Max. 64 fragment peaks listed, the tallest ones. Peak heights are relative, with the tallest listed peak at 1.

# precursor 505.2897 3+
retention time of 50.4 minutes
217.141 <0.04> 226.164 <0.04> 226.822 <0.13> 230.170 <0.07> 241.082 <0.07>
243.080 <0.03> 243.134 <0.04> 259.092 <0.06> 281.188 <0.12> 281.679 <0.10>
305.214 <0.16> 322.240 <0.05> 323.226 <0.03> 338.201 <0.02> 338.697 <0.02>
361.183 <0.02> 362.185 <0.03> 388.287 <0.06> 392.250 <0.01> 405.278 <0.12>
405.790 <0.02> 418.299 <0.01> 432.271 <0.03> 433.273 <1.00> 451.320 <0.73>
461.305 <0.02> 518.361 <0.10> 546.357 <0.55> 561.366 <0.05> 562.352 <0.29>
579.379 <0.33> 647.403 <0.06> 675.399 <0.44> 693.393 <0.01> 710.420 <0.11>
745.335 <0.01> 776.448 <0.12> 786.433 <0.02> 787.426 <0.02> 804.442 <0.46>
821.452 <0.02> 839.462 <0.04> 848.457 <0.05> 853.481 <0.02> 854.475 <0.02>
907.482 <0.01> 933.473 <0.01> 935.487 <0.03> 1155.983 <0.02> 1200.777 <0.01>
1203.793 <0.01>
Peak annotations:
226.164: y1++
241.082: EE-H2O internal
243.134: IE internal
259.092: EE internal
281.679: y2-NH3++
305.214: intact tag
405.278: a1
433.273: b1
451.320: y1
518.361: a2
546.357: b2
561.366: y2-H2O
562.352: y2-NH3
579.379: y2
647.403: a3
675.399: b3
693.393: y3-NH3
710.420: y3
776.448: a4
786.433: b4-H2O
804.442: b4
821.452: y4-H2O
839.462: y4
907.482: a5
935.487: b5
Best match: [TMTpro]-QIEEMQK[TMTpro] (high)
Theoretical neutral mass: 1512.8467 Da
Precursor error: +0.4 ppm
Matched intensity: 85%
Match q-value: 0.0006
Protein match: Outer membrane protein beta-barrel domain-containing protein (Bd3226, Q6MID6)
Residues: 83-89
Taxon: Bdellovibrio bacteriovorus
Order not fixed by the main ion series: none

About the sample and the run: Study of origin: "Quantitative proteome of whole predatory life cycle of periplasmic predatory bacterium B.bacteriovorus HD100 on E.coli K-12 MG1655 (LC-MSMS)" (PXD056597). Sample source (organism): Bdellovibrio bacteriovorus HD100. Recorded for this sample: strain: HD100 and K-12 MG1655; material: cell pellet; genotype: wild type; medium: Ca/HEPES buffer. The protease here was trypsin. Instrument: Orbitrap Fusion Lumos.